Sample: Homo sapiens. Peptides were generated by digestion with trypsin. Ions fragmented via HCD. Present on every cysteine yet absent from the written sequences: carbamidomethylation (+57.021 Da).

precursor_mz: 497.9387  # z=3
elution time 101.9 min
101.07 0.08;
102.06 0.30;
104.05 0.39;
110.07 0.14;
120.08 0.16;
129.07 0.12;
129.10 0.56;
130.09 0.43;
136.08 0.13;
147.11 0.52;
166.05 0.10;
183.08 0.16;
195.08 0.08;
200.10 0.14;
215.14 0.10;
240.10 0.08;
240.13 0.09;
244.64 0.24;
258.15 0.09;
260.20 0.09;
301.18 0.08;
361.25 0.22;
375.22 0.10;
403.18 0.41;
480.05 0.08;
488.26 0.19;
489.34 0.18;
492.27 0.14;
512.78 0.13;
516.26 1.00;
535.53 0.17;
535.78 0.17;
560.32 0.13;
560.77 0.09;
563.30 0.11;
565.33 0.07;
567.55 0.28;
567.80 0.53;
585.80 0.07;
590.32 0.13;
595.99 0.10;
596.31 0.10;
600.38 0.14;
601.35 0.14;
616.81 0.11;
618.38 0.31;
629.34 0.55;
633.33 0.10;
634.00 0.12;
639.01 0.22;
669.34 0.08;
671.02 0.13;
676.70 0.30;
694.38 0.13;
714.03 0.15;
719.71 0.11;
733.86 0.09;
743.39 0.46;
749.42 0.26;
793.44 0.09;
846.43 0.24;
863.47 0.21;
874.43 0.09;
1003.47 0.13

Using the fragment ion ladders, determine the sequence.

Neutral mass 1490.794 Da (precursor m/z 497.9387, 3+).

y ions: C-terminus first, starting mass water plus a proton (19.018):
y1 147.11: +128.09 = K
y2 260.20: +113.09 = L/I
y3 361.25: +101.05 = T
y4 489.34: +128.09 = K
y5 618.38: +129.04 = E
y6 749.42: +131.04 = M
y7 863.47: +114.05 = N
Remaining mass between the last y ion and MH+: 628.33 = residues not identified by this step

b ladder as read from the N-terminus, with a proton (1.007) as the base:
b ion 403.18: +402.17 = residues not identified by this step
b ion 516.26: +113.08 = L/I
b ion 629.34: +113.08 = L/I
b ion 743.39: +114.05 = N
b ion 874.43: +131.04 = M
b ion 1003.47: +129.04 = E

These steps get as far as (402.17 Da)LLNMEKTLK, leaving the gaps open. Any L could be I.

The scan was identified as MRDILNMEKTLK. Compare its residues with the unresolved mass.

402.17 Da is MRD, whose residues add up to 402.169.
Whole peptide: calculated 1490.795 Da, measured 1490.794.

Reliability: high, 99%
Ions assigned:
imm(E)	102.06
imm(M)	104.05
y1-H2O	129.10
y1-NH3	130.09
y1	147.11
int. TL	215.14
int. EK-H2O	240.13
int. EK	258.15
y2	260.20
y5-NH3 2+	301.18
y3	361.25
y6 2+	375.22
b3	403.18
a4	488.26
y4	489.34
precursor-NH3 3+	492.27
b4	516.26
y5-H2O	600.38
y5-NH3	601.35
b10 2+	616.81
y5	618.38
b5	629.34
b6	743.39
y6	749.42
y7-NH3	846.43
y7	863.47
b7	874.43
b8	1003.47